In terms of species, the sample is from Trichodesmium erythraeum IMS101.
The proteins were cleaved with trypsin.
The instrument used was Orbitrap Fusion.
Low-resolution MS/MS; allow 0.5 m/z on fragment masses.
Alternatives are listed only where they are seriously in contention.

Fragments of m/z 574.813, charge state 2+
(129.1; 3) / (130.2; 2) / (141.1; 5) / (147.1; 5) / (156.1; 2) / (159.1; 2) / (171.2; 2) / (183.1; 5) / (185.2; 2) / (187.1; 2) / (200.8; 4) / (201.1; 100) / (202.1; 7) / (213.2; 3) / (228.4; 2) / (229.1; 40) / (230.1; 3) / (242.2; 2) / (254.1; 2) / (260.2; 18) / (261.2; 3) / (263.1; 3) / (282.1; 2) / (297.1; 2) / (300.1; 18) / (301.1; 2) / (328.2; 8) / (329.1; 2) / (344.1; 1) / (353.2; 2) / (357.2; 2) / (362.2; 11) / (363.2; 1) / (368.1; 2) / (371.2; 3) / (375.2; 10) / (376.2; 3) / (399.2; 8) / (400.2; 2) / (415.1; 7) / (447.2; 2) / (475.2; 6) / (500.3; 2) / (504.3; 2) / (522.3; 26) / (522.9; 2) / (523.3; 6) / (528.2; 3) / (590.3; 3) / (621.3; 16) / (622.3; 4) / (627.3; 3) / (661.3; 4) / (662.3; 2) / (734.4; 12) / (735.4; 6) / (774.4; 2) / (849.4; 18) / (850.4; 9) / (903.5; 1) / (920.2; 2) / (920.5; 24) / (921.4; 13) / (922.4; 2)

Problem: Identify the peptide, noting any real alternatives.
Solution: DLADLVFDLK
Chance of being right: 99%

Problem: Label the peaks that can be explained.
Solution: y(1)-18 (129.1) | y(1) (147.1) | a(2) (201.1) | b(2) (229.1) | y(2) (260.2) | b(3) (300.1) | y(3) (375.2) | y(3) isotope (376.2) | b(4) (415.1) | y(4) (522.3) | b(5) (528.2) | y(5) (621.3) | y(5) isotope (622.3) | b(6) (627.3) | y(6) (734.4) | y(6) isotope (735.4) | b(7) (774.4) | y(7) (849.4) | y(7) isotope (850.4) | y(8) (920.5) | y(8) isotope (921.4)

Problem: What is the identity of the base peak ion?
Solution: Assignment for m/z 201.1: a(2), i.e. the first 2 residues (DL), charge 1+, minus CO.